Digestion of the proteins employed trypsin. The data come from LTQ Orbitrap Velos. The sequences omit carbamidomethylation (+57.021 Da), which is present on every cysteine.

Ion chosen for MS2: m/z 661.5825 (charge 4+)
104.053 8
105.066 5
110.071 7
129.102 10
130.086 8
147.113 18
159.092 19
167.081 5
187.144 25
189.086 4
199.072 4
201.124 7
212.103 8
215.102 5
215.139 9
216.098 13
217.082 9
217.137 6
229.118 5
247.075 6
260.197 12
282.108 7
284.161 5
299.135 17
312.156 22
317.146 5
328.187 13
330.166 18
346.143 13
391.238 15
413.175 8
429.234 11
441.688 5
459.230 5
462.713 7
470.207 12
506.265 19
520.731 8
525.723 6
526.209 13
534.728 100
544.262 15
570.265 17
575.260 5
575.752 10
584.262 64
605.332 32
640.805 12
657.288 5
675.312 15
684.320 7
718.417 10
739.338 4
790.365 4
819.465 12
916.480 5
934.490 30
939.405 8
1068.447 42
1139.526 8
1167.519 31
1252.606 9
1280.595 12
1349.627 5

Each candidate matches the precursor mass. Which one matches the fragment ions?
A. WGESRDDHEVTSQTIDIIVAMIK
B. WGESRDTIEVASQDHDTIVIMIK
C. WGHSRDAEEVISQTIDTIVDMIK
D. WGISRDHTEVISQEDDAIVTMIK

Final answer: C, WGHSRDAEEVISQTIDTIVDMIK. Ion types: b and y; matched: 4 for A, 3 for B, 17 for C and 3 for D.

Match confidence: 99%
Fragment assignments:
* 147.113 = y1
* 260.197 = y2
* 391.238 = y3
* 506.265 = y4
* 605.332 = y5
* 718.417 = y6
* 819.465 = y7
* 934.490 = y8
* 939.405 = b8
* 470.207 = b8++
* 1068.447 = b9
* 534.728 = b9++
* 1167.519 = b10
* 584.262 = b10++
* 1280.595 = b11
* 640.805 = b11++
* 684.320 = b12++
* 129.102 = y1-H2O
* 130.086 = y1-NH3
* 916.480 = y8-H2O
* 525.723 = b9-H2O++
* 526.209 = b9-NH3++
* 575.260 = b10-H2O++
* 575.752 = b10-NH3++
* 1349.627 = b12-H2O
* 675.312 = b12-H2O++
* 790.365 = b14-NH3++
* 1139.526 = a10
* 1252.606 = a11
* 187.144 = int TI-CO
* 189.086 = int DT-CO
* 199.072 = int DT-H2O
* 201.124 = int IS
* 215.102 = int VD
* 215.139 = int TI
* 216.098 = int SQ
* 217.082 = int DT
* 229.118 = int EV
* 247.075 = int DM
* 299.135 = int SQT-H2O
* 312.156 = int TID-H2O
* 317.146 = int SQT
* 328.187 = int IVD
* 330.166 = int TID
* 346.143 = int VDM
* 429.234 = int EVIS
* 459.230 = int IVDM
* 104.053 = immonium M
* 110.071 = immonium H
* 159.092 = immonium W